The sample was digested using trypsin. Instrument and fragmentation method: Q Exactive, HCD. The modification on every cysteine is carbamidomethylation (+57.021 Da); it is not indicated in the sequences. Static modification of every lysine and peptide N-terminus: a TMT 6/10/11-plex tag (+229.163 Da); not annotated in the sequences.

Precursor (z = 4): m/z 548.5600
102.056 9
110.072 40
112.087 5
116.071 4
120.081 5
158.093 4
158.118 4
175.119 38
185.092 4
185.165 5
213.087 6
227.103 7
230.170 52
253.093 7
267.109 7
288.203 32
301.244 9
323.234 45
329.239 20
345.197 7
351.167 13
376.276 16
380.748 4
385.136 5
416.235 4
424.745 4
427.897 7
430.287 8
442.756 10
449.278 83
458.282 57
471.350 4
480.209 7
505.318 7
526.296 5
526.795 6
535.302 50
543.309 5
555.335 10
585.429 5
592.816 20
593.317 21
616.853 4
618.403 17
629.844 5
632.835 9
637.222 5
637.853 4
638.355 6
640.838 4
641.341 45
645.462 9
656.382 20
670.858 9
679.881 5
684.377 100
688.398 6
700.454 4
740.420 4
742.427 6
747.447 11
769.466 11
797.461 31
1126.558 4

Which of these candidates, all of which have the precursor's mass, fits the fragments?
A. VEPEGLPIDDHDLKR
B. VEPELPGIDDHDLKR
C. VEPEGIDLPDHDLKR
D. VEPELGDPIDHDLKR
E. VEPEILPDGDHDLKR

VEPEILPDGDHDLKR, option E.

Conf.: 0.99
Identified fragments:
ion	m/z
y1	175.12
y3	645.46
y3^2	323.23
y4^2	380.75
y5^2	449.28
y7^2	535.30
y8^2	592.82
y9^2	641.34
y9^3	427.90
b1	329.24
b2	458.28
b3	555.34
b4	684.38
b5	797.46
y1-NH3	158.09
y7-H2O^2	526.30
y9-NH3^2	632.84
a1	301.24
a2	430.29
a4	656.38
a5	769.47
PD-CO internal	185.09
PD internal	213.09
EP internal	227.10
DH internal	253.09
PDGD internal	385.14
LK internal	471.35
PDGDHD internal	637.22
E immonium	102.06
H immonium	110.07
R-NH3 immonium	112.09
cleaved tag	230.17
y7-H2O^2 M+1	526.80
y8^2 M+1	593.32